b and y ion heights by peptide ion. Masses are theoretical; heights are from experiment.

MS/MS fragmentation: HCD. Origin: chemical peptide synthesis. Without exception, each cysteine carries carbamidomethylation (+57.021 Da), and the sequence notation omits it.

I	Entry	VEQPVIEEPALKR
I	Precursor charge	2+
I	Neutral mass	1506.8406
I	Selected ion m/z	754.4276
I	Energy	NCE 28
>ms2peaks
#1 175.119; 0.05 [y1]
#2 229.118; 0.19 [b2]
#3 303.214; 0.02 [y2]
#4 357.177; 0.22 [b3]
#5 416.298; 0.01 [y3]
#6 454.230; 0.03 [b4]
#7 478.282; 0.06 [y8²⁺]
#8 527.816; 0.02 [y9²⁺]
#9 553.298; 0.04 [b5]
#10 576.343; 0.68 [y10²⁺]
#11 584.388; 0.26 [y5]
#12 640.372; 0.09 [y11²⁺]
#13 666.382; 0.04 [b6]
#14 704.893; 0.02 [y12²⁺]
#15 713.430; 0.17 [y6]
#16 795.425; 0.01 [b7]
#17 842.473; 0.35 [y7]
#18 924.467; 0.01 [b8]
#19 955.557; 0.34 [y8]
#20 1054.625; 0.12 [y9]
#21 1151.678; 1.00 [y10]
#22 1279.737; 0.04 [y11]

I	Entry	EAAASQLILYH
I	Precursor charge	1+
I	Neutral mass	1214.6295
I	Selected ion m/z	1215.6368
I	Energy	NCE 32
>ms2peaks
#1 156.077; 1.00 [y1]
#2 272.124; 0.19 [b3]
#3 319.140; 0.67 [y2]
#4 343.161; 0.19 [b4]
#5 430.193; 0.15 [b5]
#6 432.224; 0.40 [y3]
#7 545.308; 0.23 [y4]
#8 558.252; 0.38 [b6]
#9 658.392; 0.14 [y5]
#10 671.336; 0.89 [b7]
#11 784.420; 0.50 [b8]

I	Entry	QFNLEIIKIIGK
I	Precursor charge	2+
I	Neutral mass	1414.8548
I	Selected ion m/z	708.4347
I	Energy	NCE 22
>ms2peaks
#1 147.113; 0.86 [y1]
#2 204.134; 1.00 [y2]
#3 276.134; 0.76 [b2]
#4 317.218; 0.63 [y3]
#5 390.177; 0.34 [b3]
#6 430.302; 0.40 [y4]
#7 503.261; 0.36 [b4]
#8 550.329; 0.17 [b9²⁺]
#9 558.397; 0.46 [y5]
#10 570.871; 0.19 [y10²⁺]
#11 632.304; 0.33 [b5]
#12 635.382; 0.07 [b11²⁺]
#13 644.405; 0.39 [y11²⁺]
#14 671.481; 0.46 [y6]
#15 745.388; 0.30 [b6]
#16 784.565; 0.72 [y7]
#17 858.472; 0.18 [b7]
#18 913.608; 0.85 [y8]
#19 986.567; 0.08 [b8]
#20 1026.692; 0.30 [y9]
#21 1099.651; 0.37 [b9]
#22 1140.735; 0.84 [y10]
#23 1212.735; 0.47 [b10]

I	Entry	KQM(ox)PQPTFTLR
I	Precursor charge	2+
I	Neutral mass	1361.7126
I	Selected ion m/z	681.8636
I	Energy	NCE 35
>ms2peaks
#1 175.119; 0.15 [y1]
#2 257.161; 0.08 [b2]
#3 288.203; 0.03 [y2]
#4 367.713; 0.01 [y6²⁺]
#5 389.251; 0.04 [y3]
#6 404.196; 0.10 [b3]
#7 480.269; 0.04 [y8²⁺]
#8 536.319; 0.03 [y4]
#9 553.787; 0.02 [y9²⁺]
#10 617.816; 0.01 [y10²⁺]
#11 629.308; 0.02 [b5]
#12 637.367; 0.03 [y5]
#13 734.420; 0.50 [y6]
#14 827.408; 0.01 [b7]
#15 862.478; 0.06 [y7]
#16 959.531; 1.00 [y8]
#17 1106.566; 0.10 [y9]
#18 1234.625; 0.02 [y10]